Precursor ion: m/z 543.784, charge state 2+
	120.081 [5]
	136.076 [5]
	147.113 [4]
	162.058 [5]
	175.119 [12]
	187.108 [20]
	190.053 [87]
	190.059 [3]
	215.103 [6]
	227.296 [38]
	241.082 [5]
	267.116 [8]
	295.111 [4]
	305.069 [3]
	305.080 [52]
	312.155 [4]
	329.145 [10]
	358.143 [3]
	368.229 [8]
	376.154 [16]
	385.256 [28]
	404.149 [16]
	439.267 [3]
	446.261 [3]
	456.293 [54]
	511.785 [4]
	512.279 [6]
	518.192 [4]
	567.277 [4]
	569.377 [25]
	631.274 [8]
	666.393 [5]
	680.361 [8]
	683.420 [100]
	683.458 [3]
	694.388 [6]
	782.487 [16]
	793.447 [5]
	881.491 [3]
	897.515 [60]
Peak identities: 175.119 = y1, 385.256 = y3, 456.293 = y4, 569.377 = y5, 683.420 = y6, 782.487 = y7, 897.515 = y8, 190.053 = b1, 305.080 = b2, 404.149 = b3, 518.192 = b4, 631.274 = b5, 368.229 = y3-NH3, 439.267 = y4-NH3, 666.393 = y6-NH3, 241.082 = b2-CH4SO, 567.277 = b5-CH4SO, 162.058 = a1, 376.154 = a3, 511.785 = p-CH4SO 2+, 187.108 = internal DV-CO, 215.103 = internal DV, 329.145 = internal DVN
Candidate: (+42.01)-M(+15.99)DVNIAPLR
ID confidence: 99%
Mods: acetylation on the N-terminus and oxidation on M1; Molecular formula: C46H79N13O15S; Matched intensity: 83%; Source protein: PRA1 family protein 3 (ARL6IP5, O75915); Residues: 1-9; Order not fixed by the main ion series: P7-L8

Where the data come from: The sample was sourced from Homo sapiens. Proteolytic enzyme: trypsin. Instrument: Orbitrap Exploris 480, HCD.